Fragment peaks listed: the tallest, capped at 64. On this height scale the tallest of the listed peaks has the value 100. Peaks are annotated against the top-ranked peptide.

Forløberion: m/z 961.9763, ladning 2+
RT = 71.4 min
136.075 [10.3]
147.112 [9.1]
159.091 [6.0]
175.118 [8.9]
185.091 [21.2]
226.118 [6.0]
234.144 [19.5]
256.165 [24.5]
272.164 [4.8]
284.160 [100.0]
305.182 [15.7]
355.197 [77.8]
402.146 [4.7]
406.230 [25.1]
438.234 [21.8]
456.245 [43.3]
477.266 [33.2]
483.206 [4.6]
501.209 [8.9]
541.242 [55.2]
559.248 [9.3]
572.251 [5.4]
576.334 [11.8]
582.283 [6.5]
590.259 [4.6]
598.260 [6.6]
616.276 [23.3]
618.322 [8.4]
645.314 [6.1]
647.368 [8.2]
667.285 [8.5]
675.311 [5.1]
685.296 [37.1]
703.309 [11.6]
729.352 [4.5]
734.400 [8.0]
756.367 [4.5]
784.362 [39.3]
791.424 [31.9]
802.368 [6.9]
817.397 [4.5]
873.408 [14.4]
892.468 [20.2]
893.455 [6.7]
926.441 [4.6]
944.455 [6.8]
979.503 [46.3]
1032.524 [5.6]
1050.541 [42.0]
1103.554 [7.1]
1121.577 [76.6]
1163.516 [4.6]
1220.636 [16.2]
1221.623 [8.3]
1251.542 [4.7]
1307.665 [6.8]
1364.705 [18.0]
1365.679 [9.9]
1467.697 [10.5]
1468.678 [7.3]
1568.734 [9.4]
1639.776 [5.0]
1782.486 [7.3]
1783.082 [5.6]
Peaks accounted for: 147.112: y1, 185.091: b2, 234.144: y2, 256.165: a3, 284.160: b3, 305.182: y3, 355.197: b4, 406.230: y4, 438.234: b5-H2O, 456.245: b5, 477.266: y5, 541.242: b6-H2O, 559.248: b6, 576.334: y6, 598.260: b7-H2O, 616.276: b7, 647.368: y7, 675.311: a8, 685.296: b8-H2O, 703.309: b8, 734.400: y8, 784.362: b9-H2O, 791.424: y9, 802.368: b9, 873.408: b10, 892.468: y10, 926.441: b11-H2O, 944.455: b11, 979.503: y11, 1032.524: y12-H2O, 1050.541: y12, 1103.554: y13-H2O, 1121.577: y13, 1220.636: y14, 1307.665: y15, 1364.705: y16, 1467.697: y17, 1568.734: y18, 1639.776: y19
Best hit: [Acetyl]-AAVATCGSVAASTGSAVATASK (confident)
Formula: C78H135N23O31S | Mass error: -1.8 ppm | Share of listed intensity explained: 85% | Backbone bonds with an ion: 20 of 21 | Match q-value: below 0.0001 | Precursor neutral mass: 1921.938 Da | Stretches of unproven order: A1-A2

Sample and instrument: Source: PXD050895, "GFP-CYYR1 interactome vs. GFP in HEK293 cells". Sampled organism(s): Homo sapiens. Peptides were generated by digestion with trypsin. Fragmentation: HCD; instrument: Q Exactive HF-X.